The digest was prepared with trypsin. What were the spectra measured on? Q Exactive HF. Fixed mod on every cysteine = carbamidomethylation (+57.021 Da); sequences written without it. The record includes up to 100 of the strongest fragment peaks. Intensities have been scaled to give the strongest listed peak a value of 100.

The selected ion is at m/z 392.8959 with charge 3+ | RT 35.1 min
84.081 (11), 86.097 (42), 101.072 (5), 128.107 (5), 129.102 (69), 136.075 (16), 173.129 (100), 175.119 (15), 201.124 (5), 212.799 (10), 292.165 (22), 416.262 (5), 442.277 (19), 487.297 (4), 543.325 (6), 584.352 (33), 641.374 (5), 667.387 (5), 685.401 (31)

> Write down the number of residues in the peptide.
10 residues in total.

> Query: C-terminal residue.
The residue is arginine (R).

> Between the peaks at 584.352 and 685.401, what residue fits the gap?
Observed 101.049, residue mass 101.048, matched to threonine (T).

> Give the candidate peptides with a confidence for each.
SIYKTPAQLR
Estimated probability: 99%

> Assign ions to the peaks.
imm K-NH3 = 84.081, imm L/I = 86.097, imm Q = 101.072, imm Y = 136.075, a2 = 173.129, y1 = 175.119, b2 = 201.124, int YK = 292.165, y3 = 416.262, y4 = 487.297, y5 = 584.352, y6-H2O = 667.387, y6 = 685.401

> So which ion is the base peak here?
At m/z 173.129 the ion is a2, which denotes the first 2 residues (SI), charge 1+, minus CO.

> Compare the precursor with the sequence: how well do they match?
Since the calculated m/z is 392.8960, the error works out to -0.3 ppm.

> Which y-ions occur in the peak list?
y1, y3, y4, y5 and y6.